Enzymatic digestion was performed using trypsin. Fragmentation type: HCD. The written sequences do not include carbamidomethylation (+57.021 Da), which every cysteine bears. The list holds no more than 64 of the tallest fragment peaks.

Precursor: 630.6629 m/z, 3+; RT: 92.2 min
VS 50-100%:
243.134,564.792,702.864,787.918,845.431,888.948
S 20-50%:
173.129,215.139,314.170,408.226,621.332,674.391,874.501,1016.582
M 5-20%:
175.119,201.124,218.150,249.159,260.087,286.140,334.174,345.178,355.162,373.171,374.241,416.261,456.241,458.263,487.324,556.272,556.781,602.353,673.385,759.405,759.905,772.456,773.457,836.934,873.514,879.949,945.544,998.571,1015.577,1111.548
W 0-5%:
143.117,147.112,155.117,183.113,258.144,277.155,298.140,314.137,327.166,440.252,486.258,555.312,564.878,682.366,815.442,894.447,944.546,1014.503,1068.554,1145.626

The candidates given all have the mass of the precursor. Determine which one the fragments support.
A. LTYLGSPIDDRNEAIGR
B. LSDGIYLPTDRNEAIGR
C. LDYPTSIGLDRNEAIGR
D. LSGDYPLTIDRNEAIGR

Answer B: LSDGIYLPTDRNEAIGR. Matched b and y ions by option: 6 for A, 14 for B, 5 for C and 10 for D.

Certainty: 99%
Fragment assignments: 173.129 -> a2, 175.119 -> y1, 183.113 -> b2-H2O, 201.124 -> b2, 249.159 -> internal-IY-CO, 260.087 -> internal-SDG, 277.155 -> internal-IY, 286.140 -> internal-DGI, 298.140 -> b3-H2O, 314.137 -> internal-PTD, 334.174 -> internal-GIY, 345.178 -> a4, 355.162 -> b4-H2O, 373.171 -> b4, 408.226 -> y7++, 416.261 -> y4, 458.263 -> a5, 486.258 -> b5, 556.272 -> y10-NH3++, 564.792 -> y10++, 621.332 -> y11++, 702.864 -> y12++, 759.405 -> y13++, 759.905 -> y13++ M+1, 787.918 -> y14++, 815.442 -> y7, 845.431 -> y15++, 879.949 -> y16-H2O++, 888.948 -> y16++, 1014.503 -> y9-NH3, 1111.548 -> y10-NH3
Apparently also in the isolation window: LEAATVADLGVAK (2+), giving 147.112 -> y1, 218.150 -> y2, 243.134 -> b2, 314.170 -> b3, 374.241 -> y4, 487.324 -> y5, 602.353 -> y6, 673.385 -> y7, 772.456 -> y8, 944.546 -> y10, 1015.577 -> y11